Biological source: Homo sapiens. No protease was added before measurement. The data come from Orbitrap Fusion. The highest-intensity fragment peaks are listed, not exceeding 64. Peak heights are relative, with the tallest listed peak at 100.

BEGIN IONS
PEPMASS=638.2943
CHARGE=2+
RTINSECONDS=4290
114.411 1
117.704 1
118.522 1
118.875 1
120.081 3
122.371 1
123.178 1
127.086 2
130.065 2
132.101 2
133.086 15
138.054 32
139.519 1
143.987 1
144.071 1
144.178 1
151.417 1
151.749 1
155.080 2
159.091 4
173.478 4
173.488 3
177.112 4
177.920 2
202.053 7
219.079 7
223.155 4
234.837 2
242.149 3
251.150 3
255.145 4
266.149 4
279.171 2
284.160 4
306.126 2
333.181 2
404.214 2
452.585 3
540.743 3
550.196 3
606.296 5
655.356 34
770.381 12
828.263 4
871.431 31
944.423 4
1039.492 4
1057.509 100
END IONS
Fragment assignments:
1057.509  y8
655.356  y5
871.431  y7
770.381  y6
219.079  b2
606.296  prec-CH4SO(2+)
159.091  Imm-W
1039.492  y8-H2O
120.081  Imm-F
550.196  internal M(+15.99)WTD
155.080  b2-CH4SO
279.171  y2
132.101  y1
Assignment: AM(+15.99)WTDGRYFL, secure, 99%
Formula: C59H82N14O16S; Explained intensity: 62%; From protein: Xaa-Pro aminopeptidase 1 (XPNPEP1, Q9NQW7); Protein positions: 71-80; Precursor neutral mass: 1274.574 Da; Stretches of unproven order: A1-M2, G6-Y8